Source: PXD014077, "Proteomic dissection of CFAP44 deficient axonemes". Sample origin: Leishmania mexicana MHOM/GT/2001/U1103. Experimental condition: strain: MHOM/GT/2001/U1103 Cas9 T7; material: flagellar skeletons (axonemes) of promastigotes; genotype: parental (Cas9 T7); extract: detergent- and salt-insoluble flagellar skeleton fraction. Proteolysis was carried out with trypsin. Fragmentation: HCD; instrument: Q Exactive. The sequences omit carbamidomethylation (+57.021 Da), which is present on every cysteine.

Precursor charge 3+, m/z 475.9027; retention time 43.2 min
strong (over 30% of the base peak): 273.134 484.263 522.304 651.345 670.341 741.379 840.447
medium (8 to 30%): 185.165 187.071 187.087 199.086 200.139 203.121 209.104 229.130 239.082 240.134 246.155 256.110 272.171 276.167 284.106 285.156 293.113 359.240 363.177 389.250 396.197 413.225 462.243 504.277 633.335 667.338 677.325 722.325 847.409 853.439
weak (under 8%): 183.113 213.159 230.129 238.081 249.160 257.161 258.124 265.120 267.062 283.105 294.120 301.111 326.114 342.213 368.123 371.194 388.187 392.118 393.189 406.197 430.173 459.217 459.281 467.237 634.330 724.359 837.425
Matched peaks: 276.167 = y2, 285.156 = internal GNI, 371.194 = y6 2+, 396.197 = y3-NH3, 413.225 = y3, 467.237 = y4-NH3, 484.263 = y4, 670.341 = y5, 724.359 = y6-NH3, 741.379 = y6, 840.447 = y7
Suggested sequence: DGEGNIVAWAHTR (confidence 99%)
Mods: none | Precursor mass error: +4.6 ppm | Explained intensity: 27% | Source protein: Uncharacterized protein (LMXM_16_1420, E9AQV4) | Measured neutral mass: 1424.686 Da | Order not fixed by the main ion series: D1-I6, T12-R13